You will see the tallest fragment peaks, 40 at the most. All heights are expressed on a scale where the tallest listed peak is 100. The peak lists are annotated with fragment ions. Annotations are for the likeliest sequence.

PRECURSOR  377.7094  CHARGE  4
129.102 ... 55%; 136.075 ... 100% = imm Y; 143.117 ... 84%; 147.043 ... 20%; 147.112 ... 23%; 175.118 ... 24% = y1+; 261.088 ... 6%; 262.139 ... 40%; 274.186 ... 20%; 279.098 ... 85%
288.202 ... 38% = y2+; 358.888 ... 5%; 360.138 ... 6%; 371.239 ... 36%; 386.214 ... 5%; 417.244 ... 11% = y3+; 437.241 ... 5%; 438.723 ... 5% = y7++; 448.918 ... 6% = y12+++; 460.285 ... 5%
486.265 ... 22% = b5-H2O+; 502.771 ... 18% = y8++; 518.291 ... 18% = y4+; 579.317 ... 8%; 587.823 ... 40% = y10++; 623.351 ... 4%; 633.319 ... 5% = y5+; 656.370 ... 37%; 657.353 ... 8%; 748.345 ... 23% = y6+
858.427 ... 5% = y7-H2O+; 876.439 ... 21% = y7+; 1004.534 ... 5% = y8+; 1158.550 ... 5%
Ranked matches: {"YGIGLKKDDTELR": 0.99}
Modifications: none | Precursor error: +2.8 ppm | Share of listed intensity explained: 43% | Bond coverage: 10 of 12

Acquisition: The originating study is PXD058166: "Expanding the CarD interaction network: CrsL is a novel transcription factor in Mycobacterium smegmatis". Sample from Mycolicibacterium smegmatis. Anti-FLAG M2 resin immunoprecipitation from lysates, elution with 3x FLAG peptide, tryptic digestion; nanoLC on Acclaim PepMap100 50 cm column coupled to Orbitrap Fusion Lumos, label-free. Recorded for this sample: material: cells; genotype: CarD-FLAG; treatment: anhydrotetracycline induction; dose: 1 ng/mL anhydrotetracycline; time: stationary phase (24 h); medium: Middlebrook 7H9 with 0.2% glycerol and 0.05% Tween 80; extract: anti-FLAG immunoprecipitation eluate. The protein sample was treated with trypsin for digestion. Spectra were recorded on Orbitrap Fusion Lumos using HCD fragmentation.